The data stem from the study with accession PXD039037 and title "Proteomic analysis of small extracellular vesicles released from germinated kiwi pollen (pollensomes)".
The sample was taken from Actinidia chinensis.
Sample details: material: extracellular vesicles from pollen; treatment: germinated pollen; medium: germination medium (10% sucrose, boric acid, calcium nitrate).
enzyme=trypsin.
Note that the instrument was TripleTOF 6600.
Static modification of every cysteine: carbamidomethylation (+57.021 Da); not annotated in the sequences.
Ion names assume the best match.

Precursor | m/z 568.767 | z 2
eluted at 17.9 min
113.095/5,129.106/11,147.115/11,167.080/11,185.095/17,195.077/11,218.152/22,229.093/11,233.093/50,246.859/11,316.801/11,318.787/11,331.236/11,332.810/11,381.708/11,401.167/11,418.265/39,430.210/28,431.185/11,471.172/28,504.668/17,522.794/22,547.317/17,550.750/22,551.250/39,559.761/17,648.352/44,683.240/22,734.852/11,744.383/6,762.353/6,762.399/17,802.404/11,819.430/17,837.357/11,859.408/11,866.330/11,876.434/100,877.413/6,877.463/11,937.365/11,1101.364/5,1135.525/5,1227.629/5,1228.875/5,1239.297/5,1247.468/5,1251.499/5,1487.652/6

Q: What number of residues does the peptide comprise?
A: Residue count: 11.

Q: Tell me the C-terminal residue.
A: K (lysine).

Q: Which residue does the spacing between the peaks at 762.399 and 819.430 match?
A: A residue mass of 57.021, that of glycine (G), matches the observed gap of 57.031.

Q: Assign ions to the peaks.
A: 147.115: y1, 218.152: y2, 229.093: internal-GGN, 233.093: a2, 331.236: y3, 381.708: y7++, 418.265: y4, 430.210: y9-NH3++, 471.172: b5-H2O, 547.317: y5, 559.761: parent-H2O++, 648.352: y6, 744.383: y7-H2O, 762.399: y7, 802.404: y8-NH3, 819.430: y8, 859.408: y9-NH3, 876.434: y9

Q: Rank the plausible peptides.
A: EMGGNTESLAK
Confidence: 99%

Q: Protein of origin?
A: Pectinesterase inhibitor 1 like (CEY00_Acc06189, A0A2R6RES1), residues 146 to 156.

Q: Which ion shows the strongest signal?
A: The ion observed at m/z 876.434 is y9. It represents the last 9 residues (GGNTESLAK), charge 1+.